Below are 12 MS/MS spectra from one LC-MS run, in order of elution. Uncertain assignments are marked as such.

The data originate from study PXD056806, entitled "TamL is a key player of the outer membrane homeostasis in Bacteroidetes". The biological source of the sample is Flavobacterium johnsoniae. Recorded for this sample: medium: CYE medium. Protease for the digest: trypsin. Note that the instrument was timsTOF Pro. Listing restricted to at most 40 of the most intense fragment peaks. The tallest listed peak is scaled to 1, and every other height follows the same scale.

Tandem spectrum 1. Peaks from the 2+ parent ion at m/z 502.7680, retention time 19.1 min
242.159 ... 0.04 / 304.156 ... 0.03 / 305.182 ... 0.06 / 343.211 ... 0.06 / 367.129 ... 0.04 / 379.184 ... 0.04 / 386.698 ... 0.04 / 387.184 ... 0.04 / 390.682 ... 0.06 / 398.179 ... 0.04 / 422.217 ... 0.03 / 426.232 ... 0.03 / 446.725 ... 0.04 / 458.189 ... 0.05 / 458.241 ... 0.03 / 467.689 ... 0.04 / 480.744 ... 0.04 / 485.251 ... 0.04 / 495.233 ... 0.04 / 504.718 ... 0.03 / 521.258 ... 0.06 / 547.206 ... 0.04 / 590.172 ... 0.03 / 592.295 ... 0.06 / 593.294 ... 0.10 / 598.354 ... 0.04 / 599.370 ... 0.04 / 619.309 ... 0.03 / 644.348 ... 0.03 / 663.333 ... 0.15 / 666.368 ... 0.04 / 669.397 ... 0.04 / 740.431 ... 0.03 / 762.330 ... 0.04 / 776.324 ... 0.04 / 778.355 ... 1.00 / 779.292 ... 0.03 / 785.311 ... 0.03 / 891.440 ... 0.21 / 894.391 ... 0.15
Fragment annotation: 305.182 [y_3 +ASK]; 521.258 [y_5 +SE]; 592.295 [y_6 +A]; 663.333 [y_7 +A]; 778.355 [y_8 +D]; 891.440 [y_9 +L]
Peptide: LLDAASEASK, 99%
Precursor error: +2.8 ppm
Intensity explained: 52%
Cleavages seen: 6 of 9
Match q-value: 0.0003
Protein's organism: Flavobacterium johnsoniae
Neutral mass: 1003.521 Da

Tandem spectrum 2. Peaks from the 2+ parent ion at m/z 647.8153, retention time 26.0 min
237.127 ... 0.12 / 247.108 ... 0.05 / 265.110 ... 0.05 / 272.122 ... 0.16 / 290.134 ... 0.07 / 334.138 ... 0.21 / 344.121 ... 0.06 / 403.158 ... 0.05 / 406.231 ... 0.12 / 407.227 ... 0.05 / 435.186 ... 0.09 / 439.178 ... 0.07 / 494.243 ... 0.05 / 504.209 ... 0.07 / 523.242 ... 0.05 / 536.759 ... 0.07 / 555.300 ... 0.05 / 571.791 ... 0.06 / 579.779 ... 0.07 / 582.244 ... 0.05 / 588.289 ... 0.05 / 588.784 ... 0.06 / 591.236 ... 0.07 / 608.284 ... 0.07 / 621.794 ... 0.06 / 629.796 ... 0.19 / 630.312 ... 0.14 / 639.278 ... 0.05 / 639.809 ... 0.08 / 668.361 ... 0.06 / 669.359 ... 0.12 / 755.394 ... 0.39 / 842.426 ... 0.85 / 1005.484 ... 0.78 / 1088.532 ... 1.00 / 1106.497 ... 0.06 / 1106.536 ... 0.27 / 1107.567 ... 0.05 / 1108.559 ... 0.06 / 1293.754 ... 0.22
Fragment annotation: 406.231 [y_4]; 668.361 [y_6 +YV]; 755.394 [y_7 +S]; 842.426 [y_8 +S]; 1005.484 [y_9 +Y]; 1106.536 [y_10 +T]; 290.134 [b_3 +TST]; 494.243 [y_9-H2O²⁺]; 1088.532 [y_10-H2O]; 588.289 [y_11-H2O²⁺]; 272.122 [b_3-H2O]; 435.186 [b_4-H2O]
Peptide: TSTYSSYVTSAK, 99%
Precursor error: +5.5 ppm
Intensity explained: 63%
Cleavages seen: 6 of 11
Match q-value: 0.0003
Protein's organism: Flavobacterium johnsoniae
Neutral mass: 1293.616 Da

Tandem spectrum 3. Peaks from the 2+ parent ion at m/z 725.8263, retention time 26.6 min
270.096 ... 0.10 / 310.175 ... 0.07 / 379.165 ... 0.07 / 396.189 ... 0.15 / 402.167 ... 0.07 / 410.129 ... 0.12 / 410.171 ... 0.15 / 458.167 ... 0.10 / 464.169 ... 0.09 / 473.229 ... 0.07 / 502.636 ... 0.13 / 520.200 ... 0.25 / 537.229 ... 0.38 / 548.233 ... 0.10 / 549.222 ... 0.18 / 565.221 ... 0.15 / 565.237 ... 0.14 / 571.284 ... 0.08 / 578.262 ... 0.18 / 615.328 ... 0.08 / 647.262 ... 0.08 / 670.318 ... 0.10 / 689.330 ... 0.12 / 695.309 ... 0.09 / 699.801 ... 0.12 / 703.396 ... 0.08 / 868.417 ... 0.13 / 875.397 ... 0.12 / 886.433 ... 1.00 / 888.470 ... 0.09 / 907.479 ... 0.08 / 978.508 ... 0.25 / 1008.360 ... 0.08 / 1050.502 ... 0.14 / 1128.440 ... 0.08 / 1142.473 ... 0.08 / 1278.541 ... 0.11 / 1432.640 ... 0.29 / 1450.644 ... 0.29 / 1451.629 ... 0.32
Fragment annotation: 310.175 [y_2 +YK]; 886.433 [y_7]; 1278.541 [y_10 +DNY]; 402.167 [b_4]; 565.221 [b_5 +Y]; 670.318 [y_5-H2O]; 868.417 [y_7-H2O]; 537.229 [a_5]; 1450.644 [precursor]
Peptide: TADNYPTSQYYK, 90%
Precursor error: -2.2 ppm
Intensity explained: 36%
Cleavages seen: 4 of 11
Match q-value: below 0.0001
Neutral mass: 1449.638 Da

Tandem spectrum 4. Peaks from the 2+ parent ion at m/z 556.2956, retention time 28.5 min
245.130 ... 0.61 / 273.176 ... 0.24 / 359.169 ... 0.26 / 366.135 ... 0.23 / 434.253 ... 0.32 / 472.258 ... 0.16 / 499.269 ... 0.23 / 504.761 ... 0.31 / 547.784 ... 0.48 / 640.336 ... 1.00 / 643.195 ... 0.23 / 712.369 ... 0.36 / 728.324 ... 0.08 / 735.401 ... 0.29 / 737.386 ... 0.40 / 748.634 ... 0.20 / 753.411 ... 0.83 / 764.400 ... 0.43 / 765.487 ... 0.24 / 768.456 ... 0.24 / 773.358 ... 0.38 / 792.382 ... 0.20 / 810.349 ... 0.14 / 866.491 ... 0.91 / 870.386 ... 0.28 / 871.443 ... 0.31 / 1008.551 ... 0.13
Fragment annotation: 640.336 [y_5]; 753.411 [y_6 +I]; 866.491 [y_7 +L]; 499.269 [y_8²⁺ +M]; 359.169 [b_3 +NML]; 472.258 [b_4 +I]; 735.401 [y_6-H2O]; 547.784 [precursor-NH3²⁺]; 245.130 [internal ML]
Peptide: NMLISYDKK, 99%
Precursor error: +2.1 ppm
Intensity explained: 50%
Cleavages seen: 4 of 8
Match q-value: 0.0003
Protein's organism: Flavobacterium johnsoniae
Neutral mass: 1110.577 Da

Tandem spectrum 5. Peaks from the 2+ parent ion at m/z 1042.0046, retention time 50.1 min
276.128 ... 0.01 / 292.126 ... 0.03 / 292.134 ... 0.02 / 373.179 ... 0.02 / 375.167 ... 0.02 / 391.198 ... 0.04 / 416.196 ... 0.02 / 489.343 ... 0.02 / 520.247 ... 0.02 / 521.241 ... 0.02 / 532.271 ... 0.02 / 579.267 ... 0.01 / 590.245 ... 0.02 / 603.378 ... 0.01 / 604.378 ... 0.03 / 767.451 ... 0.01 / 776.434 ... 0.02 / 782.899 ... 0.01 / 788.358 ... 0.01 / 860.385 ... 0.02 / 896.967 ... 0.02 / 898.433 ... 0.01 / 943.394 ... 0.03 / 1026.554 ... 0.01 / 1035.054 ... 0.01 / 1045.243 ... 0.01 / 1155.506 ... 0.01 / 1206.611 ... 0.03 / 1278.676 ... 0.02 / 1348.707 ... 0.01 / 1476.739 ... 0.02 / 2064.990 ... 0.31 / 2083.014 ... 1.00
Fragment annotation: 489.343 [y_4]; 603.378 [y_5 +N]; 1206.611 [y_9]; 1348.707 [y_11 +AA]; 1476.739 [y_12 +Q]; 292.126 [b_2 +QY]; 391.198 [b_3 +V]; 520.247 [b_4 +E]; 590.245 [b_5-NH3]; 788.358 [b_7-H2O]; 860.385 [b_8-NH3]; 2083.014 [precursor]
Peptide: QYVESQAAYNYYNTLKK, 90%
Precursor error: -5.4 ppm
Intensity explained: 65%
Cleavages seen: 8 of 16
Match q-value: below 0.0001
Protein's organism: Flavobacterium johnsoniae
Neutral mass: 2081.995 Da

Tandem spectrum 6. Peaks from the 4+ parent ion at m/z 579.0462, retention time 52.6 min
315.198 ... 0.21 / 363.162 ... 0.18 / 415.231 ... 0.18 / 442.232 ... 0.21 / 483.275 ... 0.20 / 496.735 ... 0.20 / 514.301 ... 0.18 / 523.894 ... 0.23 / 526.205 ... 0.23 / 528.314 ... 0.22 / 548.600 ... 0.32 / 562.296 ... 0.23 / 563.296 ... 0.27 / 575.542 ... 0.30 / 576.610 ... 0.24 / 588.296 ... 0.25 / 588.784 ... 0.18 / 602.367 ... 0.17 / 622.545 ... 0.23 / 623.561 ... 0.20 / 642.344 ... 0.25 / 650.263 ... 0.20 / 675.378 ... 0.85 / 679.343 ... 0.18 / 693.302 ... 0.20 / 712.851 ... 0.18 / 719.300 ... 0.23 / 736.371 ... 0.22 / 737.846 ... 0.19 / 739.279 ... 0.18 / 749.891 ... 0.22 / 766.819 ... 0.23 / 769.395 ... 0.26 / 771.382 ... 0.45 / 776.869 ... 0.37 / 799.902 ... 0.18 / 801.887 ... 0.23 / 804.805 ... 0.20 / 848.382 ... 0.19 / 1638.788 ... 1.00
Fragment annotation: 771.382 [y_13²⁺]; 1638.788 [y_14 +P]; 562.296 [b_5]; 675.378 [b_6 +L]; 679.343 [y_5-NH3]; 496.735 [y_8-H2O²⁺]; 736.371 [b_14-H2O²⁺]
Peptide: AKNFTLPTSLTEEGQEEYKK, 60%
Neutral mass: 2312.156 Da

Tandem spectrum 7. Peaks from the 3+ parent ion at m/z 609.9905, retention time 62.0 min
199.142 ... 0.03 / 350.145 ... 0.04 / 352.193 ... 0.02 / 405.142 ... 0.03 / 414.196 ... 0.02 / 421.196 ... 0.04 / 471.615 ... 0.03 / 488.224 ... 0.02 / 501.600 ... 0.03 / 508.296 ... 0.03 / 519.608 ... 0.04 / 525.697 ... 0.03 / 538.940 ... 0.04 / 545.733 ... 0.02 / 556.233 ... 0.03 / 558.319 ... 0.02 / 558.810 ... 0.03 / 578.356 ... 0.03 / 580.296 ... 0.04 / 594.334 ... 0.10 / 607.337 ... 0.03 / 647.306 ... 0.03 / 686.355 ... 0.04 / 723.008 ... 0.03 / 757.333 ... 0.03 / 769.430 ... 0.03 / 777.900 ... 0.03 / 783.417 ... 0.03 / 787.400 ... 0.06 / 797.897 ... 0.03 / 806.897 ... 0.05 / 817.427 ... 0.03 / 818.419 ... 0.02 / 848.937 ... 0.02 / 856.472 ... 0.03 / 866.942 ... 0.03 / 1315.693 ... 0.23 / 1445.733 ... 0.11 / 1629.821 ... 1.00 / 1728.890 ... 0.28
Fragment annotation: 352.193 [y_6²⁺]; 558.319 [y_10²⁺]; 1315.693 [y_12 +EA]; 1629.821 [y_15 +GQE]; 1728.890 [y_16 +V]; 199.142 [b_2 +VV]; 686.355 [y_6-NH3]; 856.472 [y_8-NH3]; 777.900 [y_14-H2O²⁺]; 806.897 [y_15-NH3²⁺]; 818.419 [b_16-H2O²⁺]; 414.196 [internal VGQE]
Peptide: VVGQEEAIEAVSDAVRR, 90%
Precursor error: +0.6 ppm
Intensity explained: 64%
Cleavages seen: 5 of 16
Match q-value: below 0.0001
Protein's organism: Flavobacterium johnsoniae
Neutral mass: 1826.950 Da

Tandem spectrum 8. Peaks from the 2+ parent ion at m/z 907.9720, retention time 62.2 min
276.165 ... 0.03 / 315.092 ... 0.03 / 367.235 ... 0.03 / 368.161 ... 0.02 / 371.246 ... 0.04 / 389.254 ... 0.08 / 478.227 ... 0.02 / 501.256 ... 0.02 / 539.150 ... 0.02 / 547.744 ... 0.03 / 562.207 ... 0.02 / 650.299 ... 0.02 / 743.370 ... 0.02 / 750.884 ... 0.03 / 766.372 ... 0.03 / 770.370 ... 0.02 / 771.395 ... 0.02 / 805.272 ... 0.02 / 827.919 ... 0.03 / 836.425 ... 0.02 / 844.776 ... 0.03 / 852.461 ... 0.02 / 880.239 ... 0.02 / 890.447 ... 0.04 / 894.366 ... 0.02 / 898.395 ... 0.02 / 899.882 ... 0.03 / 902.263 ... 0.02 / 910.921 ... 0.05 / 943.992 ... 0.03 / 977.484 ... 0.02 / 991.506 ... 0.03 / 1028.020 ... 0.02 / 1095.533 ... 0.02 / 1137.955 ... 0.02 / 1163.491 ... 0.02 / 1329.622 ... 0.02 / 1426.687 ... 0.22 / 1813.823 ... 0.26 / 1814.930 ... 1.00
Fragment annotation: 1095.533 [y_9]; 1329.622 [y_11 +YA]; 1426.687 [y_12 +P]; 276.165 [b_2 +FK]; 389.254 [b_3 +L]; 371.246 [b_3-H2O]; 1814.930 [precursor]
Peptide: FKLPYAEDQYNIVSK, 90%
Precursor error: +2.4 ppm
Intensity explained: 57%
Cleavages seen: 4 of 14
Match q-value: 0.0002
Protein's organism: Flavobacterium johnsoniae
Neutral mass: 1813.929 Da

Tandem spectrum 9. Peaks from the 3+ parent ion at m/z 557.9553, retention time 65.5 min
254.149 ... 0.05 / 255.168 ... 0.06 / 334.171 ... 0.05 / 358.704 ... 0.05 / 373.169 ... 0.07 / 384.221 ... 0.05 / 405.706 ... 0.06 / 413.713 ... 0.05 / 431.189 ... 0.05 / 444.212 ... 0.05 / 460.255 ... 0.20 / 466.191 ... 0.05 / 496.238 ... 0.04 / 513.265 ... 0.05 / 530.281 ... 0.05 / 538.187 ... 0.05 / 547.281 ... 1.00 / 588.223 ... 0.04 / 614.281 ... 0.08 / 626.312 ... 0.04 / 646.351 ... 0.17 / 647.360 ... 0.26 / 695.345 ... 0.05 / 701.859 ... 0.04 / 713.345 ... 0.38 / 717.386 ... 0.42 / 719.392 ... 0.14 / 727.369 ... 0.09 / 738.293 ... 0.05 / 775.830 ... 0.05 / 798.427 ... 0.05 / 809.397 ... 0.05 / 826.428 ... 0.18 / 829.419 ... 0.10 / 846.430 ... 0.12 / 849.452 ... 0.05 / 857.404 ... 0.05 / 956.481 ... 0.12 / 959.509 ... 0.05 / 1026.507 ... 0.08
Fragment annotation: 460.255 [y_4]; 547.281 [y_5 +S]; 646.351 [y_6 +V]; 717.386 [y_7 +A]; 846.430 [y_8 +E]; 959.509 [y_9 +I]; 384.221 [b_4]; 513.265 [b_5 +E]; 713.345 [b_7 +EA]; 826.428 [b_8 +I]; 1026.507 [b_10 +EA]; 496.238 [b_5-NH3]; 809.397 [b_8-NH3]; 373.169 [internal AVSD]
Peptide: VVGQEEAIEAVSDAVR, 99%
Precursor error: -2.1 ppm
Intensity explained: 61%
Cleavages seen: 8 of 15
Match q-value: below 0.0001
Protein's organism: Flavobacterium johnsoniae
Neutral mass: 1670.844 Da

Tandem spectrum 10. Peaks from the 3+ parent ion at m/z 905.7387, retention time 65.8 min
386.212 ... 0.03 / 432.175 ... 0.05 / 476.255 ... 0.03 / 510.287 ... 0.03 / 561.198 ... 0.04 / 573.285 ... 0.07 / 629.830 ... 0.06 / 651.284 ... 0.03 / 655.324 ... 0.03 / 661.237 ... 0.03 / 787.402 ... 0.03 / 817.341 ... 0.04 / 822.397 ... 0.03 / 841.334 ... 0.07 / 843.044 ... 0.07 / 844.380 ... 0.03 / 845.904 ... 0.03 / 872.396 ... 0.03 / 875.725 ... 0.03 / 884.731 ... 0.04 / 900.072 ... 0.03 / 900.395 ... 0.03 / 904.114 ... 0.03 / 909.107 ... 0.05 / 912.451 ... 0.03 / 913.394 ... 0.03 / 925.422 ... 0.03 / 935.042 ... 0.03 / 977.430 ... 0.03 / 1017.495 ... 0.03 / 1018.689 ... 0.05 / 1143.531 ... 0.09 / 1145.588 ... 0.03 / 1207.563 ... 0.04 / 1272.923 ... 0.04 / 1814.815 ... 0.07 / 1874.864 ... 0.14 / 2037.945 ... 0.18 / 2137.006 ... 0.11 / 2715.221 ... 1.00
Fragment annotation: 1017.495 [y_8]; 1145.588 [y_9 +K]; 573.285 [y_9²⁺]; 629.830 [y_10²⁺ +I]; 787.402 [y_12²⁺ +WE]; 1874.864 [y_15 +GED]; 2037.945 [y_16 +Y]; 2137.006 [y_17 +V]; 843.044 [y_20³⁺ +NEM(ox)]; 432.175 [b_4]; 841.334 [b_7 +M(ox)VY]; 561.198 [b_5-H2O]; 661.237 [b_6-NH3]; 977.430 [b_17-NH3²⁺]; 900.072 [precursor-NH3³⁺]; 2715.221 [precursor]
Peptide: TSNEM(ox)VYGEDWEIKNGTPYFYR, 90%
Precursor error: -0.6 ppm
Intensity explained: 69%
Cleavages seen: 9 of 21
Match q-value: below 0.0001
Protein's organism: Flavobacterium johnsoniae
Neutral mass: 2714.194 Da

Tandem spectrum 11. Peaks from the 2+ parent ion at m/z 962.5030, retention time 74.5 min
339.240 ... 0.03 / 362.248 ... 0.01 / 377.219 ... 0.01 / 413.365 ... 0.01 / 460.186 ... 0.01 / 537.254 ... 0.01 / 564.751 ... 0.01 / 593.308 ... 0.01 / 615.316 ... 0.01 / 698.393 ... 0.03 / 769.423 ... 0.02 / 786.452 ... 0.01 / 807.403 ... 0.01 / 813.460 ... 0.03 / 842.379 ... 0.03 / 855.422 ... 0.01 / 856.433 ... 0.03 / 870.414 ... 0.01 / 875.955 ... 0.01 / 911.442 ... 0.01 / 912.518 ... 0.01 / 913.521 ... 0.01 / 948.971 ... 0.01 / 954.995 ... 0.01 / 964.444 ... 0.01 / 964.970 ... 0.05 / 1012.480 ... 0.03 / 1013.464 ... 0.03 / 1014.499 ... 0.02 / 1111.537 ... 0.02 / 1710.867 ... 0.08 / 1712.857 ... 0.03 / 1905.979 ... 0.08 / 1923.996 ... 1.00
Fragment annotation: 842.379 [y_7]; 1012.480 [y_9 +AV]; 1111.537 [y_10 +V]; 855.422 [y_15²⁺]; 813.460 [b_7]; 912.518 [b_8 +V]; 1923.996 [precursor]; 913.521 [b_8 13C]
Peptide: LTPLKEMVAVMSNEYAK, 90%
Precursor error: +3.6 ppm
Intensity explained: 66%
Cleavages seen: 4 of 16
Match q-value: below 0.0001
Protein's organism: Flavobacterium johnsoniae
Neutral mass: 1922.991 Da

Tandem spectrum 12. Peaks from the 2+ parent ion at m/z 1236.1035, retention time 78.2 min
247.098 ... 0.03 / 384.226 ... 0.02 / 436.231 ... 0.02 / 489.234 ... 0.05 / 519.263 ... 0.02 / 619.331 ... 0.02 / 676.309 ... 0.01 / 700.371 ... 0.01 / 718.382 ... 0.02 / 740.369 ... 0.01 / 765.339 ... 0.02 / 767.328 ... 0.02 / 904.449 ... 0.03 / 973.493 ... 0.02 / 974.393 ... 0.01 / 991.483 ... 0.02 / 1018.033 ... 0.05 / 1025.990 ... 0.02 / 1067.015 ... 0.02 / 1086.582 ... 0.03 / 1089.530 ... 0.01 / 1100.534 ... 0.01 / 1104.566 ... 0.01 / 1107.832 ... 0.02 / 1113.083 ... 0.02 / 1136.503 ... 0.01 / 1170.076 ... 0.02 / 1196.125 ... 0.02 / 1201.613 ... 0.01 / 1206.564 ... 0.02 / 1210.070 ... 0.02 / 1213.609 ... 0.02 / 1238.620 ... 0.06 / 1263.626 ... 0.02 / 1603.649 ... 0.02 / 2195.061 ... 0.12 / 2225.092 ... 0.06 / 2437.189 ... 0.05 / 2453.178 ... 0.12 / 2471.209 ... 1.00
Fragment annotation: 489.234 [y_4]; 765.339 [y_6 +FE]; 1263.626 [y_10]; 2195.061 [y_18]; 2225.092 [b_18]; 1170.076 [b_19²⁺ +N]; 1089.530 [y_18-NH3²⁺]; 2471.209 [precursor]
Peptide: IYPNEYSVEIQKEIFEIENN, 90%
Precursor error: +0.8 ppm
Intensity explained: 63%
Cleavages seen: 6 of 19
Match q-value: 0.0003
Protein's organism: Flavobacterium johnsoniae
Neutral mass: 2470.192 Da